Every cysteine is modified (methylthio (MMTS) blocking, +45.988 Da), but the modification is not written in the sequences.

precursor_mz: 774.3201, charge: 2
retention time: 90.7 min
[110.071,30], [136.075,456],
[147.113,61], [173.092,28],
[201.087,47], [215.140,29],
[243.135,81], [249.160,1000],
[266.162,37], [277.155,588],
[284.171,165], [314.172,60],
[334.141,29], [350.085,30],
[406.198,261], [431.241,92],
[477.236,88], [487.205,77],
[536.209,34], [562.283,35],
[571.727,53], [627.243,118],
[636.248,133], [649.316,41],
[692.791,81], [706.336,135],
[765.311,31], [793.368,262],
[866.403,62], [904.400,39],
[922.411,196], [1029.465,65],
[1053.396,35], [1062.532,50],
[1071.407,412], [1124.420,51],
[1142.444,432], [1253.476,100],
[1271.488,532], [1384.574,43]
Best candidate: YLEACESGSMFHK [confident, 99%]
PTMs: only the fixed ones
Chemical formula: C66H98N16O21S3
Precursor error: +0.1 ppm
Share of listed intensity explained: 95%
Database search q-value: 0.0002
Peptide ends: one end was not made by the enzyme
Order taken from the database: none
Matched peaks: immonium H (110.071), immonium Y (136.075), y1 (147.113), internal EA-CO (173.092), internal EA (201.087), internal LE-CO (215.140), internal LE (243.135), a2 (249.160), y2-H2O (266.162), b2 (277.155), y2 (284.171), internal LEA (314.172), internal EAC (350.085), b3 (406.198), y3 (431.241), b4 (477.236), y9^2 (536.209), y4 (562.283), y10^2 (571.727), y11-H2O^2 (627.243), y11^2 (636.248), y5 (649.316), y12^2 (692.791), y6 (706.336), precursor-H2O^2 (765.311), y7 (793.368), y8-H2O (904.400), y8 (922.411), y9-H2O (1053.396), y9 (1071.407), y10 (1142.444), y11-H2O (1253.476), y11 (1271.488), y12 (1384.574)

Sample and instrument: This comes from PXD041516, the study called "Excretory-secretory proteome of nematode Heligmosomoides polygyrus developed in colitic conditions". Source species: Heligmosomoides polygyrus bakeri. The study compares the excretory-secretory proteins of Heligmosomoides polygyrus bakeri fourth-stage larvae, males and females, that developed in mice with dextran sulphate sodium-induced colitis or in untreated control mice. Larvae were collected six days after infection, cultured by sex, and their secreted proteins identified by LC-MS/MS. The sample: material: excretory-secretory products; time: L4 stage (6 days post infection). Proteolysis was carried out with trypsin. The spectra were recorded on LTQ Orbitrap Elite.